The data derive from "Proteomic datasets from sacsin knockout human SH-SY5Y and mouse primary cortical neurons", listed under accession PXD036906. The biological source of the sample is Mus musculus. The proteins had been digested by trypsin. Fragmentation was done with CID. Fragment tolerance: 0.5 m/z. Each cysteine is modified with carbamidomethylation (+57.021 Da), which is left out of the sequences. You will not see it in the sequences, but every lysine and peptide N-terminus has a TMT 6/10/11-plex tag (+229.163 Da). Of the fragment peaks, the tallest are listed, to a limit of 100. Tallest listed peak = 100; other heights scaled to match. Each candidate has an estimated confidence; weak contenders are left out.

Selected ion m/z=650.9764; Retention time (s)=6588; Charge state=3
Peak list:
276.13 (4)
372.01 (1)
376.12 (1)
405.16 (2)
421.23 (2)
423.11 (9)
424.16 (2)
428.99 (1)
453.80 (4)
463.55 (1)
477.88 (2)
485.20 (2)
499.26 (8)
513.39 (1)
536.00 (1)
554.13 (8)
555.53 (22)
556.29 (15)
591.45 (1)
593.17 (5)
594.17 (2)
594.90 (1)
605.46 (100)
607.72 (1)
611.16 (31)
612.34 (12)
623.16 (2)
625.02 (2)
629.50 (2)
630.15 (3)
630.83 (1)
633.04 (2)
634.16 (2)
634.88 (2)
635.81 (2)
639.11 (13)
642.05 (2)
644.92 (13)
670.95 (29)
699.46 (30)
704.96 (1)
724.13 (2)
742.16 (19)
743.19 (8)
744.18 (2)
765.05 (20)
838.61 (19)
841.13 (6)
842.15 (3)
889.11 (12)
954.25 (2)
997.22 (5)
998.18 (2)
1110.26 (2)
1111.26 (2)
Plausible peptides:
1. FEEMCALVMGMFTR (99%)
Elemental formula: C82[13C]4H136N19[15N]O23S4
Theoretical neutral mass: 1949.9075 Da
Mass error: -0.0 ppm
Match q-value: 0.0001
Precursor neutral mass: 1949.907 Da
Stretches of unproven order: F1-A6
Annotated peaks: 276.13 -> y2 | 421.23 -> y7^2 | 423.11 -> y3 | 424.16 -> y3+i | 554.13 -> y4 | 555.53 -> b7^2 | 605.46 -> b8^2 | 611.16 -> y5 | 612.34 -> y5+i | 644.92 -> precursor-H2O^3 | 670.95 -> b9^2 | 699.46 -> b10^2 | 742.16 -> y6 | 743.19 -> y6+i | 765.05 -> b11^2 | 838.61 -> b12^2 | 841.13 -> y7 | 842.15 -> y7+i | 889.11 -> b13^2 | 997.22 -> b6 | 998.18 -> b6+i | 1110.26 -> b7